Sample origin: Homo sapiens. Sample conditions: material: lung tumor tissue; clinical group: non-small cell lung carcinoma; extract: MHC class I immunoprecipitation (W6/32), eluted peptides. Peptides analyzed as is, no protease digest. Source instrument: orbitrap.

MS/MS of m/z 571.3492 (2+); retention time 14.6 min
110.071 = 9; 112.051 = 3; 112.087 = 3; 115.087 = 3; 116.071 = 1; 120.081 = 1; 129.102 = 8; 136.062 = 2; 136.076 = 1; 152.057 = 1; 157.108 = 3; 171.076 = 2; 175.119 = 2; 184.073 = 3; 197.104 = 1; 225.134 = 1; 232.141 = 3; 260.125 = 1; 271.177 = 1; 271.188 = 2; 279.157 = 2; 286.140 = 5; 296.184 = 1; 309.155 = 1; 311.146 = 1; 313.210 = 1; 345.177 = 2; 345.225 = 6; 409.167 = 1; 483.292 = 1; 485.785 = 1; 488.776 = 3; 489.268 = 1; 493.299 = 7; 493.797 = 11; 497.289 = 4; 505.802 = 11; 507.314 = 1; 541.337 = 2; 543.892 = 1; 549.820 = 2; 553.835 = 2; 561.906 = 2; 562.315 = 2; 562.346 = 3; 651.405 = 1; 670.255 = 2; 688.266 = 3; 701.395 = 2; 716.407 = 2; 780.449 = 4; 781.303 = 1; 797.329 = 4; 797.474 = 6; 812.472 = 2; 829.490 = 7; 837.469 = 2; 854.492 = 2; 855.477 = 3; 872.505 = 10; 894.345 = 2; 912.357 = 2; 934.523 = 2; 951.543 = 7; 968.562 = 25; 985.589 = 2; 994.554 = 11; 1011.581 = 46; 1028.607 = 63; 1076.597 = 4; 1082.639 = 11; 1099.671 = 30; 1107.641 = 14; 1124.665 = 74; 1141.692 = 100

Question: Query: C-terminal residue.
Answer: L/I, leucine or isoleucine.

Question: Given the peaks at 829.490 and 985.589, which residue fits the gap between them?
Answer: They sit 156.099 apart, and that matches arginine (R) (residue mass 156.101).

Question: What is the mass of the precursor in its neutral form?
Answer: With 1.00728 as the proton mass, (m/z − 1.00728) × 2 = 1140.684 Da.

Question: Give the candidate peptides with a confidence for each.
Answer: RRKVQEGRL 99%

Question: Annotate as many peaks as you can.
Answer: precursor at 1141.692, y8-NH3 at 968.562, b8 2+ at 505.802, y7 at 829.490, y8 2+ at 493.299, y3 at 345.225, b6 at 797.474, b8-NH3 2+ at 497.289, b6-NH3 at 780.449, precursor-H2O 2+ at 562.346, immonium R-NH3 at 112.087, y6 at 701.395, y8 at 985.589, b7 at 854.492, b7-NH3 at 837.469, b2 at 313.210, y2-NH3 at 271.177, b5-NH3 at 651.405, b2-NH3 at 296.184

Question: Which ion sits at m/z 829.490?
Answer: For m/z 829.490, the assignment is y7: the last 7 residues (KVQEGRL), charge 1+.

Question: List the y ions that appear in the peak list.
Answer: y3, y6, y7 and y8.

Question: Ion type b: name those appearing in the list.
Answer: b2, b6, b7 and b8.